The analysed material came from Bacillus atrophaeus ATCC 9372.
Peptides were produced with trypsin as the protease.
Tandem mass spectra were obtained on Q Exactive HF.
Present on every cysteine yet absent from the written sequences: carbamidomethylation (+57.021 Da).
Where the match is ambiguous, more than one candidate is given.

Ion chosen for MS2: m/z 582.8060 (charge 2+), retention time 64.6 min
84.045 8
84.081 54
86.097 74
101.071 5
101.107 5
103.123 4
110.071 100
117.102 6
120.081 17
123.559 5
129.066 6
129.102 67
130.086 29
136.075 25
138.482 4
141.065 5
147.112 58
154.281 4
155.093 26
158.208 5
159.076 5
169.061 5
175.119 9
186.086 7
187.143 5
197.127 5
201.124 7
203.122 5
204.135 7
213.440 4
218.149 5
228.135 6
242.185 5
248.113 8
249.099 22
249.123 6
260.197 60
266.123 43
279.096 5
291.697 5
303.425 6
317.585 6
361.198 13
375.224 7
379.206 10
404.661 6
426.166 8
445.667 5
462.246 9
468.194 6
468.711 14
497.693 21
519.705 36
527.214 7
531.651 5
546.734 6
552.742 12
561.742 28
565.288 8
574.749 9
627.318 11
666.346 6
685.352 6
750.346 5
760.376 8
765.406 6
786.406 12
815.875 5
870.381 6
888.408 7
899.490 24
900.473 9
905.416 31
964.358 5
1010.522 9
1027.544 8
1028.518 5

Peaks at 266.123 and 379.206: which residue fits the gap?
The peaks are 113.083 apart, matching leucine or isoleucine (L/I) with residue mass 113.084.

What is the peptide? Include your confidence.
1) HQLTFYDIK - near certain

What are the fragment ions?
{"110.071": "immonium H", "86.097": "immonium L/I", "129.102": "y1-H2O", "260.197": "y2", "147.112": "y1", "84.081": "immonium K-NH3", "266.123": "b2", "905.416": "b7", "130.086": "y1-NH3", "136.075": "immonium Y", "899.490": "y7", "249.099": "b2-NH3", "120.081": "immonium F", "361.198": "b3-H2O", "786.406": "y6", "627.318": "b5", "379.206": "b3", "462.246": "b4-H2O", "1010.522": "y8-NH3", "426.166": "FYD internal", "248.113": "b2-H2O", "1027.544": "y8", "84.045": "immonium Q-NH3", "527.214": "TFYD internal", "375.224": "y3", "249.123": "TF internal", "685.352": "y5", "101.071": "immonium Q", "101.107": "immonium K", "242.185": "y2-H2O", "279.096": "YD internal"}

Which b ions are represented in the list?
b2, b3, b5 and b7.

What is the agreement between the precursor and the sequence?
Compared with the calculated m/z (582.8060), the error amounts to -0.1 ppm.

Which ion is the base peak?
m/z 110.071 is immonium H: the immonium ion of histidine.